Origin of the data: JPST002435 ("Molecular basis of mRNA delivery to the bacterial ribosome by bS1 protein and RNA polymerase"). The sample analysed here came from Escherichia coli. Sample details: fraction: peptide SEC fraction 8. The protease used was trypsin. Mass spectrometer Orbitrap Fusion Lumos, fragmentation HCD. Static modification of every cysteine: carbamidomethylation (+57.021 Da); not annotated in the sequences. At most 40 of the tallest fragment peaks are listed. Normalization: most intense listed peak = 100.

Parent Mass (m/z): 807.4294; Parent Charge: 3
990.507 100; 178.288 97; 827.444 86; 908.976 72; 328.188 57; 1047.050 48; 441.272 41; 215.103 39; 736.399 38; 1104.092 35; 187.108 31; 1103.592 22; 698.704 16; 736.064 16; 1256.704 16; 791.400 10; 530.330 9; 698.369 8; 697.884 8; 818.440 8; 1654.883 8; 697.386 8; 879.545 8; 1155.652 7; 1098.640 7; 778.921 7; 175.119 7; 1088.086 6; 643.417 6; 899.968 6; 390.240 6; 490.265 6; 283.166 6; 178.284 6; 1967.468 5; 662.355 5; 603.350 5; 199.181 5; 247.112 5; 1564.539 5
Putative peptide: DVLLYYPYHTFEHVLELLR (secure, 99%)
Modified residues: none
Molecular formula: C117H170N26O30
Monoisotopic mass: 2419.2576 Da
Precursor mass error: +3.6 ppm
Protein match: Polyphosphate kinase (ppk, P0A7B2)
Location: 340-358
Taxon: Escherichia coli
Observed mass: 2419.266 Da
Peaks accounted for:
990.507 100 (y15^2); 178.288 97 (?); 827.444 86 (y13^2); 908.976 72 (y14^2); 328.188 57 (b3); 1047.050 48 (y16^2); 441.272 41 (b4); 215.103 39 (b2); 736.399 38 (y17^3+i); 1104.092 35 (y17^2+i); 187.108 31 (a2); 1103.592 22 (y17^2); 698.704 16 (y16^3+i); 736.064 16 (y17^3); 1256.704 16 (y10); 791.400 10 (?); 530.330 9 (y4); 698.369 8 (y16^3); 697.884 8 (y11^2+i); 818.440 8 (y13-H2O^2); 1654.883 8 (?); 697.386 8 (y11^2); 879.545 8 (y7); 1155.652 7 (y9); 1098.640 7 (?); 778.921 7 (y12^2); 175.119 7 (y1); 1088.086 6 (?); 643.417 6 (y5); 899.968 6 (y14-H2O^2); 390.240 6 (LLY internal); 490.265 6 (?); 283.166 6 (?); 178.284 6 (?); 1967.468 5 (?); 662.355 5 (?); 603.350 5 (?); 199.181 5 (?); 247.112 5 (?); 1564.539 5 (?)